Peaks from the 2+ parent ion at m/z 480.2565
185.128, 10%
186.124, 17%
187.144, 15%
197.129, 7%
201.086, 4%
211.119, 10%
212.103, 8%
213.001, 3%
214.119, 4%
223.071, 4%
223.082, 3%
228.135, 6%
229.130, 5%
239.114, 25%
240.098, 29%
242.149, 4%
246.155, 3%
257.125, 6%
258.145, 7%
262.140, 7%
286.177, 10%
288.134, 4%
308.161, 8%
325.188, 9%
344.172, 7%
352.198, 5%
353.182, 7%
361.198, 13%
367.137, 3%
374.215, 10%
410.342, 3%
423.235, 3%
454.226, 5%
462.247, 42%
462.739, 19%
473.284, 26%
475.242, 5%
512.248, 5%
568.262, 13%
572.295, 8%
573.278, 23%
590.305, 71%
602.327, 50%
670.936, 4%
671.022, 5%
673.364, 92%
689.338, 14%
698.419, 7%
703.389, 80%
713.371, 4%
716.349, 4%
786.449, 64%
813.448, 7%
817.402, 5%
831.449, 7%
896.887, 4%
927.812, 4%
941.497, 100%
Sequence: QQIQTWR, probability 99%
Modifications: none
Elemental formula: C42H66N14O12
Explained intensity: 35%
Precursor neutral mass: 958.498 Da
Stretches of unproven order: W6-R7
Fragment annotation: {"y2+": 361.20, "y3+": 462.25, "y4+": 590.31, "y5+": 703.39, "y5++": 352.20, "y6+": 831.45, "b2+": 257.13, "y2-NH3+": 344.17, "y4-H2O+": 572.30, "y4-NH3+": 573.28, "b2-H2O+": 239.11, "b2-NH3+": 240.10, "b3-NH3+": 353.18, "a2+": 229.13}

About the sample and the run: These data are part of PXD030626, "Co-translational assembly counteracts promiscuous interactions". Source species: Saccharomyces cerevisiae. Recorded for this sample: material: affinity pull-down eluate. For digestion, trypsin was used. Spectra from Orbitrap Fusion Lumos. Fragments with a clear isotope pattern were recalculated as singly charged ions.